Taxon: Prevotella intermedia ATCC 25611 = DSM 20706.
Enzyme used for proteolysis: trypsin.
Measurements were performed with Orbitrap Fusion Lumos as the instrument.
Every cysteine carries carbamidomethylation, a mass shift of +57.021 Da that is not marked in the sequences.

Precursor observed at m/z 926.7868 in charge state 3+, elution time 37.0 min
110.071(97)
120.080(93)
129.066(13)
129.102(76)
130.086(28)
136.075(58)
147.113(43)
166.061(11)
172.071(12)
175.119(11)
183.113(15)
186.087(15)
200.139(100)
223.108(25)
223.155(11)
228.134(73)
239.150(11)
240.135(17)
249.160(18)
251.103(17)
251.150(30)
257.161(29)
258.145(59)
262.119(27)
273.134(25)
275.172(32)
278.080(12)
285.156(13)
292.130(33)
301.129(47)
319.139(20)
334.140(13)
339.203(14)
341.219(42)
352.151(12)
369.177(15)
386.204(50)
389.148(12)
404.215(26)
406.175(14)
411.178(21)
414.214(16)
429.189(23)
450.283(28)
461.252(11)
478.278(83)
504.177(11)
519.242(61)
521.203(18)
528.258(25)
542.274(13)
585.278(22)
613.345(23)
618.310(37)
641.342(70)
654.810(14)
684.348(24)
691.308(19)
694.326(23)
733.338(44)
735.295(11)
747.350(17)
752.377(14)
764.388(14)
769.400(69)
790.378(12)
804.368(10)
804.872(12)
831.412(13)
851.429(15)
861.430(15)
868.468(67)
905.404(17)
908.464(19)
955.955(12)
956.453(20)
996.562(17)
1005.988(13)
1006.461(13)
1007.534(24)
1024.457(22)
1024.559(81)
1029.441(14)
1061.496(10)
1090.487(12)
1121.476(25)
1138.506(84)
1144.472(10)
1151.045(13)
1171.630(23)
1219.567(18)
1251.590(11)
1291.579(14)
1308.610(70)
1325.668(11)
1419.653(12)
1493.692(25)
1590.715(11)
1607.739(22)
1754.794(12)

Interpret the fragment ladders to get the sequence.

The precursor has m/z 926.7868 and charge 3+, which gives a neutral mass of 2777.339 Da.

y series | from C-terminus | start H2O + H+ (19.018):
y1 147.113: +128.095 = K
y2 275.172: +128.059 = Q
y3 404.215: +129.043 = E
y4 519.242: +115.027 = D
y5 618.310: +99.068 = V
y6 733.338: +115.028 = D
y7 861.430: +128.092 = K
y8 1024.457: +163.027 = M(+31.99)
y9 1138.506: +114.049 = N
y10 1251.590: +113.084 = L/I
y11 1308.610: +57.020 = G
y13 1493.692: +185.082 = maybe A + N, or G + Q; order not shown
y14 1607.739: +114.047 = N
y15 1754.794: +147.055 = F
Last y -> MH+ (whole peptide): 1023.55 = a stretch of undetermined residues

The b ions, taken from the N-terminus, build up from a proton (1.007):
b2 228.134: +227.127 = maybe A + R, or L/I + N, or Q + V; order not shown
b3 341.219: +113.085 = L/I
b4 478.278: +137.059 = H
b5 641.342: +163.064 = Y
b6 769.400: +128.058 = Q
b7 868.468: +99.068 = V
b 1024.559: +156.091 = maybe R, or G + V; order not shown
b 1171.630: +147.071 = F

These steps get as far as (227.127 Da)LHYQV(156.091 Da)FN(185.082 Da)GLNM(+31.99)KDVDEQK, leaving the gaps open. L is written for L/I.

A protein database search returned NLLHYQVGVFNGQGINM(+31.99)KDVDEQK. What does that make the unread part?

227.127 Da is NL, whose residues add up to 227.127.
156.091 Da is GV, whose residues add up to 156.090.
185.082 Da is GQ, whose residues add up to 185.080.
The peptide's calculated mass is 2777.344 Da.

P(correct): 90%
Annotated peaks: 147.113 y1+ +K; 275.172 y2+ +Q; 404.215 y3+ +E; 519.242 y4+ +D; 618.310 y5+ +V; 733.338 y6+ +D; 861.430 y7+ +K; 1024.457 y8+ +M(+31.99); 1138.506 y9+ +N; 1251.590 y10+ +I; 1308.610 y11+ +G; 654.810 y11++; 1493.692 y13+ +GQ; 747.350 y13++; 1607.739 y14+ +N; 804.368 y14++; 1754.794 y15+ +F; 955.955 y17++ +GV; 1151.045 y20++ +YQV; 1219.567 y21++ +H; 228.134 b2+ +NL; 341.219 b3+ +L; 478.278 b4+ +H; 641.342 b5+ +Y; 769.400 b6+ +Q; 868.468 b7+ +V; 1024.559 b9+ +GV; 1171.630 b10+ +F; 764.388 b14++; 129.102 y1-H2O+; 130.086 y1-NH3+; 257.161 y2-H2O+; 258.145 y2-NH3+; 386.204 y3-H2O+; 1006.461 y8-H2O+; 1121.476 y9-NH3+; 1291.579 y11-NH3+; 1419.653 y12-NH3+; 1590.715 y14-NH3+; 461.252 b4-NH3+; 752.377 b6-NH3+; 908.464 b8-NH3+; 1007.534 b9-NH3+; 1325.668 b12-NH3+; 200.139 a2+; 450.283 a4+; 613.345 a5+; 996.562 a9+; 172.071 internal-NG; 186.087 internal-GQ; 223.155 internal-LH-CO; 251.150 internal-LH; 262.119 internal-FN; 273.134 internal-HY-CO; 278.080 internal-NM(+31.99); 285.156 internal-QVG; 292.130 internal-YQ; 301.129 internal-HY; 319.139 internal-FNG; 406.175 internal-NM(+31.99)K; 414.214 internal-LHY; 429.189 internal-HYQ; 521.203 internal-NM(+31.99)KD; 528.258 internal-HYQV; 542.274 internal-LHYQ; 110.071 imm(H); 120.080 imm(F); 136.075 imm(Y); 804.872 y14++ isotope; 956.453 y17++ isotope